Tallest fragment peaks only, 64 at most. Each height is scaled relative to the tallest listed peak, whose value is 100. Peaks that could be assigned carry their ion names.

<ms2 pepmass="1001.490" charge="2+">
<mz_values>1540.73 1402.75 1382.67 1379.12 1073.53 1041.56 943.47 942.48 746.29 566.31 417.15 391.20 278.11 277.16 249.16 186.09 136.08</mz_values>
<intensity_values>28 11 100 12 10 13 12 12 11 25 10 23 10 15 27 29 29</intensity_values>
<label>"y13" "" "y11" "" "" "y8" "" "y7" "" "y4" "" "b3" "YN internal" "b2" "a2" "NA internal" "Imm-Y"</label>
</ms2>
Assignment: IYNAGTPEDVFTQPFFR
Match probability: 90%
Formula: C94H132N22O27; Matched intensity: 82%; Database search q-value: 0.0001; Protein match: Fe(3+)-citrate import ATP-binding protein YfmF (yfmF, O34510); Position in protein: 218-234; Species: Bacillus subtilis; Neutral mass: 2000.965 Da; Order not fixed by the main ion series: I1-Y2, G5-T6, P7-D9, F11-Q13, P14-R17

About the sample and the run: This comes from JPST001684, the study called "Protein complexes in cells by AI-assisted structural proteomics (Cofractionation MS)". The sample was taken from Bacillus subtilis subsp. subtilis str. 168. Recorded for this sample: strain: 168. Digested with trypsin. Spectra from Q Exactive.